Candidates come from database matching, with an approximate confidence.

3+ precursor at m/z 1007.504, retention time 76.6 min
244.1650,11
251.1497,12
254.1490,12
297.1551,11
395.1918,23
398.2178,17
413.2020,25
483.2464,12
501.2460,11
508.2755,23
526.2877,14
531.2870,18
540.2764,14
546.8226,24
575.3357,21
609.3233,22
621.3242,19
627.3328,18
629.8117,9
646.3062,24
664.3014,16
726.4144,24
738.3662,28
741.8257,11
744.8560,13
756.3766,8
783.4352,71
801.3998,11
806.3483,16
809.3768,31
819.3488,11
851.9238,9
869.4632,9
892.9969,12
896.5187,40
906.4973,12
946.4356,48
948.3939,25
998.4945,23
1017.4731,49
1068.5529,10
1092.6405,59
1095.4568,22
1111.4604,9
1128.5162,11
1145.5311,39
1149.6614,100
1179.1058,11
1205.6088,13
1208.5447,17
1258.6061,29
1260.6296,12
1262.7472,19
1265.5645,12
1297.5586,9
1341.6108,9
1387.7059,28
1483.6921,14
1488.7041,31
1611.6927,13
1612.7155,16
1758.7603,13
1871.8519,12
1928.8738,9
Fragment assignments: 244.1650 (y2), 726.4144 (y7), 783.4352 (y8), 896.5187 (y9), 1092.6405 (y11), 546.8226 (y11^2), 1149.6614 (y12), 575.3357 (y12^2), 1262.7472 (y13), 1179.1058 (y22^2), 1260.6296 (y23^2), 501.2460 (b5), 664.3014 (b6), 741.8257 (b13^2), 1611.6927 (b14), 806.3483 (b14^2), 1758.7603 (b15), 1871.8519 (b16), 1928.8738 (b17), 297.1551 (b4-H2O), 254.1490 (internal GPV)
Top hit: AGSVWYPDKEYADEFIGPVIGPAEGKPK [90%]
Modified residues: none | Explained intensity: 39% | Cleavages seen: 11 of 27 | Species: Nasonia vitripennis | Measured neutral mass: 3019.490 Da | Order not fixed by the main ion series: A1-W5, P7-D13, P18-V19, P22-K26, P27-K28

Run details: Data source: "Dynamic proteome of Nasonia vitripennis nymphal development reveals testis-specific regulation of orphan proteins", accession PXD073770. This one is from Nasonia vitripennis. Proteins were proteolysed with trypsin. Mass spectrometer: Q Exactive HF.